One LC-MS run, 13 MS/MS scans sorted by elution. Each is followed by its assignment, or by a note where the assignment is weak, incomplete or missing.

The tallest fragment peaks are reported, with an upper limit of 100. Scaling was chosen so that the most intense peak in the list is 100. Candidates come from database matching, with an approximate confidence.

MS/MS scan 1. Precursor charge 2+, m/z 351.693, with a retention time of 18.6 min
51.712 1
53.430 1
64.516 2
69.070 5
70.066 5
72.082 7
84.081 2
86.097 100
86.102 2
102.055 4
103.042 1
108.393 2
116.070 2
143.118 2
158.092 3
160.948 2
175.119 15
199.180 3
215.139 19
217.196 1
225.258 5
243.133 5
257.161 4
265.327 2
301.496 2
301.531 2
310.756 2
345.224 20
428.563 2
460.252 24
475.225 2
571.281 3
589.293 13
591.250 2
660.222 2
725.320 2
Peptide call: no peptide assigned

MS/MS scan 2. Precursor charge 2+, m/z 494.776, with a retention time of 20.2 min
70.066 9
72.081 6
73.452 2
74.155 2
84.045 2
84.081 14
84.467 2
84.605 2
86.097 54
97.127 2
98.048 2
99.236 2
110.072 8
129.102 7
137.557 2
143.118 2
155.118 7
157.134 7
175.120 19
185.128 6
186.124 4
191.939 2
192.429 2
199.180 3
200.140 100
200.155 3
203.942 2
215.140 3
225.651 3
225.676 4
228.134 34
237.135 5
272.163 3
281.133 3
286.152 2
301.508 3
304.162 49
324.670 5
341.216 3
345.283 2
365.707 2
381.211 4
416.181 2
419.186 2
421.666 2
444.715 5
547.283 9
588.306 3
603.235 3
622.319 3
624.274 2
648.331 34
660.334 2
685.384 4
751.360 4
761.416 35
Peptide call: not identified

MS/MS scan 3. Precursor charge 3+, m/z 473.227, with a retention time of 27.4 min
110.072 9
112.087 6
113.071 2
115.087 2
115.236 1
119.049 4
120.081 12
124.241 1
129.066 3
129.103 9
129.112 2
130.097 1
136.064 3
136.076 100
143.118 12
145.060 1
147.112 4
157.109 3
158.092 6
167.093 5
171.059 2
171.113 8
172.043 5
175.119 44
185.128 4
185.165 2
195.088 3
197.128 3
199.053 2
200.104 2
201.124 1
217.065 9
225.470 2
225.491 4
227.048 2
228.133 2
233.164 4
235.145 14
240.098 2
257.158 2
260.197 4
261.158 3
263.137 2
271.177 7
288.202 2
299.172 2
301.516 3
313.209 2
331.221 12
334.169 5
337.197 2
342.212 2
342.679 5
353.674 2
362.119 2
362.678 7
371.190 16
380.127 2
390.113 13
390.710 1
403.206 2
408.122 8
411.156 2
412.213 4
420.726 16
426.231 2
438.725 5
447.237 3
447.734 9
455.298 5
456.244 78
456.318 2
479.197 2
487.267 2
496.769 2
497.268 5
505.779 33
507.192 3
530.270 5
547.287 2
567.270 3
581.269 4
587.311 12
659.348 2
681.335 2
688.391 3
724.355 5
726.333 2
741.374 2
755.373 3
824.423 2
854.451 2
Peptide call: unassigned

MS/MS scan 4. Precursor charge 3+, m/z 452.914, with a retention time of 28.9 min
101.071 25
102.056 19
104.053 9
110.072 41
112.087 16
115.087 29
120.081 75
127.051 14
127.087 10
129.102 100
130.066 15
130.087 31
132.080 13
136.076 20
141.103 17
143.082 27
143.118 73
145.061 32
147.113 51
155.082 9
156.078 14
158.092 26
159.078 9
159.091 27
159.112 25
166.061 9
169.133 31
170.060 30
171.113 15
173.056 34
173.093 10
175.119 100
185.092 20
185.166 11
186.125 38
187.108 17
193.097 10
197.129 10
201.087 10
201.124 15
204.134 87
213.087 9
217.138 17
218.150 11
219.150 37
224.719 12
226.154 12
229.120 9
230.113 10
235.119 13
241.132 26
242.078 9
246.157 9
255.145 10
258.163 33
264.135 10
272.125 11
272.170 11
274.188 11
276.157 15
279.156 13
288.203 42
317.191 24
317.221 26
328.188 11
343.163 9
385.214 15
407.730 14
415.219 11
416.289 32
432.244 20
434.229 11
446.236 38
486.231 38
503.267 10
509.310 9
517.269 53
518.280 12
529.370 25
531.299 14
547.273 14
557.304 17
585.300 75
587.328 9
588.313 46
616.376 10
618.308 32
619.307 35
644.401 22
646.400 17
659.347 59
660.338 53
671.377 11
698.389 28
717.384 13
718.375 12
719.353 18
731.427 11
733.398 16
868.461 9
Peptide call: AVQNATALDQVAR
P(correct): 0.50
Annotated peaks:
101.071 → Q immonium
112.087 → R-NH3 immonium
143.118 → a(2)
158.092 → y(1)-NH3
171.113 → b(2)
175.119 → y(1)
246.157 → y(2)
557.304 → a(6)
585.300 → b(6)
588.313 → y(5)

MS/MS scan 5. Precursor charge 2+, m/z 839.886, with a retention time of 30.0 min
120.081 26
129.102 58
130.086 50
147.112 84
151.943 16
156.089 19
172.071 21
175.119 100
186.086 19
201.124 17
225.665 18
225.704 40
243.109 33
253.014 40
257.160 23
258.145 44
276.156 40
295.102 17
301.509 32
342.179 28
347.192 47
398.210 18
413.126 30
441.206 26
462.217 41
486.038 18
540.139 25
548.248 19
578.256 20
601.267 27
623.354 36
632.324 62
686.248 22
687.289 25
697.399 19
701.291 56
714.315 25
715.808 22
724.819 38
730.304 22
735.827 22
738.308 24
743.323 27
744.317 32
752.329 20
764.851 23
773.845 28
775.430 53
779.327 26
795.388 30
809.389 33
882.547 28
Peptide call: none found

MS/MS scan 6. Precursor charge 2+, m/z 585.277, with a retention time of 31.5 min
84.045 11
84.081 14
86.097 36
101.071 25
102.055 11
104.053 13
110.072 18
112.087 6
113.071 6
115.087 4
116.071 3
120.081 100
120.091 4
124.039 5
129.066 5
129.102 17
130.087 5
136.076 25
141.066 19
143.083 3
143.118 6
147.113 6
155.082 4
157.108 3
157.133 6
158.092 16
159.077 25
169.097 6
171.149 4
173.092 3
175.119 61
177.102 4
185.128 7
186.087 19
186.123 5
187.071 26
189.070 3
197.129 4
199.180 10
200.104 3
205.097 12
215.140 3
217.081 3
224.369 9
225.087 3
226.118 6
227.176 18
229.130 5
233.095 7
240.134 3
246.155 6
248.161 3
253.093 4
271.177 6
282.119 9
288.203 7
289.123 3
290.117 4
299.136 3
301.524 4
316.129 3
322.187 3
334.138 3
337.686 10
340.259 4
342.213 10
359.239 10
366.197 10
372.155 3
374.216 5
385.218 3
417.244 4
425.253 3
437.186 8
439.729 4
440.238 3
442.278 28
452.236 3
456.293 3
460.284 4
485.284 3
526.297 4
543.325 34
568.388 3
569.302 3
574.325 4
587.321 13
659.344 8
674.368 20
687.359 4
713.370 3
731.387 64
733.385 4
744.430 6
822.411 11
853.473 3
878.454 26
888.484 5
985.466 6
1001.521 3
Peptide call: no peptide assigned

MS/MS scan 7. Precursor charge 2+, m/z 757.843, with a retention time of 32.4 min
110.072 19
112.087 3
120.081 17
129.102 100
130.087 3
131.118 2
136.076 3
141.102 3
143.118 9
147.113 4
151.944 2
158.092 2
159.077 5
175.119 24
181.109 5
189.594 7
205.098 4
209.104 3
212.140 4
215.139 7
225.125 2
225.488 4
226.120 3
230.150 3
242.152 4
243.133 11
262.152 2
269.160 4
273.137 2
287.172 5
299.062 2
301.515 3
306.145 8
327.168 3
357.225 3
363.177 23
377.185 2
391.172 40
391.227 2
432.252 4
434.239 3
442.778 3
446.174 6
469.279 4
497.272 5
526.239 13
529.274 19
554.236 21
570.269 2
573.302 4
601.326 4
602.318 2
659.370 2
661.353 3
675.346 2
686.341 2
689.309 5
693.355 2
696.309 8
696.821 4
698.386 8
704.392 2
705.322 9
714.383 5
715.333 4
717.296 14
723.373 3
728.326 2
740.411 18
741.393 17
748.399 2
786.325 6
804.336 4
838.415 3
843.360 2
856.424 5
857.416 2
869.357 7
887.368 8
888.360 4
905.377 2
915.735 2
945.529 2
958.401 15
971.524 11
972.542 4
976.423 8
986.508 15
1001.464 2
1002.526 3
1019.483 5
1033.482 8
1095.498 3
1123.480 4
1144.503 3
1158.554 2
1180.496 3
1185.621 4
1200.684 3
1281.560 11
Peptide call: unassigned

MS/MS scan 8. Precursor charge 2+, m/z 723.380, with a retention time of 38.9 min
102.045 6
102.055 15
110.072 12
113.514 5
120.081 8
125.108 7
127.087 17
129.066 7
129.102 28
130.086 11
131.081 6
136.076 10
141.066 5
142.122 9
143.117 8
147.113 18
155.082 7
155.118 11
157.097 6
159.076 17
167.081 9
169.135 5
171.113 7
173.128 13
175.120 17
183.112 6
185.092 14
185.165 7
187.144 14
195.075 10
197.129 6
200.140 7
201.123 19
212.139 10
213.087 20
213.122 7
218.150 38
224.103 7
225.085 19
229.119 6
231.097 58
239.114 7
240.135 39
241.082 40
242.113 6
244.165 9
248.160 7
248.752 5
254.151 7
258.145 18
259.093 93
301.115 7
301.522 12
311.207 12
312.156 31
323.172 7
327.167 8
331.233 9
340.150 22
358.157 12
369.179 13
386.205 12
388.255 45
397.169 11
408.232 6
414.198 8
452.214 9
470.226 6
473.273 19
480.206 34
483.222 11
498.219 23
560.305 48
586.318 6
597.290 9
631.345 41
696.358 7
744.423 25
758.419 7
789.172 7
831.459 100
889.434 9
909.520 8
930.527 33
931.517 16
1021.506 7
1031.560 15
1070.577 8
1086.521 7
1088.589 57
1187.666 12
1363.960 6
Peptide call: EEVGTVSLAGDGIAK
P(correct): 0.98
Elemental formula: C61H104N16O24
Bonds covered: 12 of 14
Protein match: ATP synthase subunit alpha (atpA, A0ABY6IC07)
Stretches of unproven order: G10-D11
Annotated peaks:
102.055 → a(1)
129.066 → int. AG
129.102 → y(1)-H2O
130.086 → y(1)-NH3
131.081 → int. GT-CO
141.066 → int. GT-H2O
143.117 → int. GI-CO
147.113 → y(1)
157.097 → int. VG
159.076 → int. GT
171.113 → int. GI
200.140 → y(2)-H2O
201.123 → y(2)-NH3
218.150 → y(2)
229.119 → int. EV
231.097 → a(2)
240.135 → int. VGT-H2O
241.082 → b(2)-H2O
258.145 → int. VGT
259.093 → b(2)
301.115 → int. AGDG
331.233 → y(3)
340.150 → b(3)-H2O
358.157 → b(3)
388.255 → y(4)
397.169 → b(4)-H2O
498.219 → b(5)-H2O
560.305 → y(6)
597.290 → b(6)-H2O
631.345 → y(7)
744.423 → y(8)
831.459 → y(9)
930.527 → y(10)
1031.560 → y(11)
1070.577 → y(12)-H2O
1088.589 → y(12)
1187.666 → y(13)

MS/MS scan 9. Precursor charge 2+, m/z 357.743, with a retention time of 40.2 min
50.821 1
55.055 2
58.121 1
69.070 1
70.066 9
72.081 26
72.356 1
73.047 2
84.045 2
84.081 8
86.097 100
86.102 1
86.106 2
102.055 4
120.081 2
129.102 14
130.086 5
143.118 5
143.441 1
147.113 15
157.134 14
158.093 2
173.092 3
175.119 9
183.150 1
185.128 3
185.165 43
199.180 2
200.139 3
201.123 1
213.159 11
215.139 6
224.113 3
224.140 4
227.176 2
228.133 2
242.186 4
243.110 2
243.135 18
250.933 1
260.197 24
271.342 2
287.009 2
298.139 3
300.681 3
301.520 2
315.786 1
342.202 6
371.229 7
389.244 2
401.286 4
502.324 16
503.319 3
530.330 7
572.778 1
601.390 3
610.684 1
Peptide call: no reliable match

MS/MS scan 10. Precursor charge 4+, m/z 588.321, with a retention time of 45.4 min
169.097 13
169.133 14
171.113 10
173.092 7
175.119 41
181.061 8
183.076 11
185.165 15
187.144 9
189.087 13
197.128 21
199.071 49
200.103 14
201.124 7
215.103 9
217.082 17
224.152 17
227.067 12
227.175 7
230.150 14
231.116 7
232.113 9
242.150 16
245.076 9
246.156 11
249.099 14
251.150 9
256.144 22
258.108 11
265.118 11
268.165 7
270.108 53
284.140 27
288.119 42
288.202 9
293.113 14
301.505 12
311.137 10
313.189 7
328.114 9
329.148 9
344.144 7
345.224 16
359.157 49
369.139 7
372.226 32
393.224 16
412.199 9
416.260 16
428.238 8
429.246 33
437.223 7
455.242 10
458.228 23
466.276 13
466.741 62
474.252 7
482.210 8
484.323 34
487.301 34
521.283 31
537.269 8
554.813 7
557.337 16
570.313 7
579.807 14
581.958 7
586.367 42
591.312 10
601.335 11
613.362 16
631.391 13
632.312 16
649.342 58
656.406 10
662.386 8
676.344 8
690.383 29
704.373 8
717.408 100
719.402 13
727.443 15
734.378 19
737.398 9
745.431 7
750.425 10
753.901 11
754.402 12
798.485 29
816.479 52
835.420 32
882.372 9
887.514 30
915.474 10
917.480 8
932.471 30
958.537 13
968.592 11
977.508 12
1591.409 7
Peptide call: unknown

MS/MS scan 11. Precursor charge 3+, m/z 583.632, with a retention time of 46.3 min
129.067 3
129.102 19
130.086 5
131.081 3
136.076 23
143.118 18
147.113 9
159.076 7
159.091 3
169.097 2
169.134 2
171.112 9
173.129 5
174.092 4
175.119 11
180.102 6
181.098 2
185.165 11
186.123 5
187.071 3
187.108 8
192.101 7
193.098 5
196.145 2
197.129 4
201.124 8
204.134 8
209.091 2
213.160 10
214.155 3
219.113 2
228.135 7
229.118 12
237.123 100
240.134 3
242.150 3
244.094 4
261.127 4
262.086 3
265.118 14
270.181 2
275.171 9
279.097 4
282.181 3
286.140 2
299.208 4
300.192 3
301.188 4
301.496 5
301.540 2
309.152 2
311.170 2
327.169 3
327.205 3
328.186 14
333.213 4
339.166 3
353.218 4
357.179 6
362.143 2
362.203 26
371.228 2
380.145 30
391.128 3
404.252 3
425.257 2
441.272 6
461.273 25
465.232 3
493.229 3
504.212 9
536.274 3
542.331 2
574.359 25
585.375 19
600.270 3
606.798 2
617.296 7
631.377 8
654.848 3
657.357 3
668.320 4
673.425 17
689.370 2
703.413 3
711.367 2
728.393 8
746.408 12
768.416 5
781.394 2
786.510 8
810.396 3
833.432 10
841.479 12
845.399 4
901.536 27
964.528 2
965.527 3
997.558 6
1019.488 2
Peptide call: unassigned
Seems to contain ions of: TYDLVLVSAGK (2+, m/z 583.33): y(1) 147.113, y(2) 204.134, b(2) 265.118, y(3) 275.171, y(4) 362.203, b(3) 380.145, y(5) 461.273, b(4) 493.229, y(6) 574.359, y(7) 673.425, y(8) 786.510, y(9) 901.536

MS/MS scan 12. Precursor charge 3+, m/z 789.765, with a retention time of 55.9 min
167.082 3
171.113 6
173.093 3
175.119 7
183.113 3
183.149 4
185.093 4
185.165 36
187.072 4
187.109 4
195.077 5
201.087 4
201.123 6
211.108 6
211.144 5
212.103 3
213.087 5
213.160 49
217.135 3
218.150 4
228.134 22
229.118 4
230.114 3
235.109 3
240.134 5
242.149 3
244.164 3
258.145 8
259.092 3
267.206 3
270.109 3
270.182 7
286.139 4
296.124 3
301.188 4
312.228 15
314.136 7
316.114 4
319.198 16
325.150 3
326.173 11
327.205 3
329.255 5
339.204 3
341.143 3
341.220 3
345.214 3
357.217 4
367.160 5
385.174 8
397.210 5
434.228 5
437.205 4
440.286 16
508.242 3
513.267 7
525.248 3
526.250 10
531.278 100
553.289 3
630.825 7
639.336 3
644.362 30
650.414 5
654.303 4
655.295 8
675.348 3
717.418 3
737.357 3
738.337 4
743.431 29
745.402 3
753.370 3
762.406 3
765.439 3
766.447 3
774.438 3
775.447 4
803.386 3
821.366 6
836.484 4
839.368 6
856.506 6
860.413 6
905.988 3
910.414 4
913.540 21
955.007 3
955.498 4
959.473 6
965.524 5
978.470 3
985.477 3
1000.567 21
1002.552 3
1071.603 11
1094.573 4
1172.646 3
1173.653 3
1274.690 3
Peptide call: no peptide assigned

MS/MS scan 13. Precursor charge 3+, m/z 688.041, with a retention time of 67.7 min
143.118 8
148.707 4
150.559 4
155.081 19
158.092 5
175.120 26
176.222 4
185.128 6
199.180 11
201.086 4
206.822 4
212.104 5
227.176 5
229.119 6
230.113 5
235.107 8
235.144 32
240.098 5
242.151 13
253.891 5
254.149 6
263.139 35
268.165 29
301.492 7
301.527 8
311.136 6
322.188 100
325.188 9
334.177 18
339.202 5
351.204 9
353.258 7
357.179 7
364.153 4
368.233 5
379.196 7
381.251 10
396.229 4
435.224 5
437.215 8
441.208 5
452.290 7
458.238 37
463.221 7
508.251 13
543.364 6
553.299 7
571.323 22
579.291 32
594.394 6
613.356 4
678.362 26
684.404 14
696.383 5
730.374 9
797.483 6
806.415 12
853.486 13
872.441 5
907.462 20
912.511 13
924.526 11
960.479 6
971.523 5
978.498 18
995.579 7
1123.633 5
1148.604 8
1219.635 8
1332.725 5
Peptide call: no peptide assigned
Seems to contain ions of: LIGDLTTPVGALDLLLPGER (3+, m/z 688.40): y(1) 175.120, b(2) 227.176, y(4) 458.238, y(5) 571.323, b(6) 613.356, y(6) 684.404, y(7) 797.483, y(8) 912.511

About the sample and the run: Taxon: Streptomyces peucetius subsp. caesius. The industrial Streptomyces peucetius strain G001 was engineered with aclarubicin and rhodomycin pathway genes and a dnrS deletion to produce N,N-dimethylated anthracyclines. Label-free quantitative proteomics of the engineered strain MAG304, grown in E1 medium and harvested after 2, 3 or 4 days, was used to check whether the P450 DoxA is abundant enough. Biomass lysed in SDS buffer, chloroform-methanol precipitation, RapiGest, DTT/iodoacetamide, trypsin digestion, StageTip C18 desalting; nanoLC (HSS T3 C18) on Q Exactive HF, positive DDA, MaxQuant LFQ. Proteolysis was carried out with trypsin. Fragmentation was carried out by HCD, with Q Exactive HF as the instrument.